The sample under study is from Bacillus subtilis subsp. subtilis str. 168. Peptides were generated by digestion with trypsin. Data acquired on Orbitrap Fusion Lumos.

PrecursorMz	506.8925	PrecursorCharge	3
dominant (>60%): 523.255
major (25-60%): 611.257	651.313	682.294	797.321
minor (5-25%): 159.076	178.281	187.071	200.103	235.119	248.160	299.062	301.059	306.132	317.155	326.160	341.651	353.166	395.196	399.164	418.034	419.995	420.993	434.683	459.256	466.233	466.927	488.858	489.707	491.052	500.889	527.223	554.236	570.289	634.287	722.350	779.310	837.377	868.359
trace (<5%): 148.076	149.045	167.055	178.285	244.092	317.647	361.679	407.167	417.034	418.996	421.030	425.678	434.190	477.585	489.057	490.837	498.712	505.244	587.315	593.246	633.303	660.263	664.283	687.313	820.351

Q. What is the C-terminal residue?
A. K, that is, lysine.

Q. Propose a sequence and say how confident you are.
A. HPGDFGADAQGAM(+15.99)TK
How sure: confident, 99%

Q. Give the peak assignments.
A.
159.076  int AD-CO
187.071  int AD
200.103  int AQ
235.119  b2+
244.092  int GAD
248.160  y2+
306.132  b6++
317.155  y6-H2O++
317.647  y6-NH3++
326.160  y6++
341.651  b7++
353.166  y7-NH3++
361.679  y7++
395.196  y3+
399.164  b8++
407.167  b4+
425.678  b9-H2O++
434.683  b9++
459.256  y5-CH4SO+
466.233  y4+
489.707  b10-H2O++
498.712  b10++
500.889  p-H2O+++
505.244  y5-H2O+
523.255  y5+
527.223  b11++
554.236  b5+
587.315  y6-CH4SO+
593.246  b6-H2O+
611.257  b6+
633.303  y6-H2O+
634.287  y6-NH3+
651.313  y6+
664.283  b7-H2O+
682.294  b7+
722.350  y7+
779.310  b8-H2O+
797.321  b8+
820.351  y8-NH3+
837.377  y8+
868.359  b9+

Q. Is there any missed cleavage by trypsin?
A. No missed cleavages.

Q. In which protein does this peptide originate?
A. Myoglobin (MB, P68082, Equus caballus), residues 120 to 134.